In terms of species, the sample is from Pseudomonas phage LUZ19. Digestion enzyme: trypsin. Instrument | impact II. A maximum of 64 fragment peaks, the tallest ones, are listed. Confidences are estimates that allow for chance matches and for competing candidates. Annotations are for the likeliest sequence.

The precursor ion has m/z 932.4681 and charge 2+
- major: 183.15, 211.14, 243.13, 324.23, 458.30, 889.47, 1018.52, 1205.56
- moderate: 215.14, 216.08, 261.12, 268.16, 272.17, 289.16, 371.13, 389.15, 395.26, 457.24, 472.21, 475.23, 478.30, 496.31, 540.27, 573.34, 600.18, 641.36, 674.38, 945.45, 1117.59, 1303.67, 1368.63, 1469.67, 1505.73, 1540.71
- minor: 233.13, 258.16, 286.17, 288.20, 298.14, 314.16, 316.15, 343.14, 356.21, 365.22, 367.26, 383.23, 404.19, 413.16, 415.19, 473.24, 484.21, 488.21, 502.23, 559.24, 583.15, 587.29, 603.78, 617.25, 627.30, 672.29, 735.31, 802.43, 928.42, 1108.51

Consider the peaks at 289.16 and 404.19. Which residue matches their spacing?
A gap of 115.03 fits aspartate (D), residue mass 115.03.

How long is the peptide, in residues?
Its length is 16 residues.

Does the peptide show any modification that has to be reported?
No, none to report.

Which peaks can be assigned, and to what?
289.16: y2 +NR
404.19: y3 +D
475.23: y4 +A
735.31: y6 +ME
945.45: y8 +PI
1108.51: y9 +Y
1205.56: y10 +P
1368.63: y11 +Y
1469.67: y12 +T
1540.71: y13 +A
211.14: b2 +PI
324.23: b3 +L
395.26: b4 +A
496.31: b5 +T
928.42: y8-NH3
478.30: b5-H2O
641.36: b6-H2O
183.15: a2
261.12: internal YP

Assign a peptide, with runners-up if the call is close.
PILATYPYPIMEADNR (near certain)

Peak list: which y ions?
y2, y3, y4, y6, y8, y9, y10, y11, y12 and y13.

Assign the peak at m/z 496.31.
m/z 496.31 corresponds to b5, i.e. the first 5 residues (PILAT), charge 1+.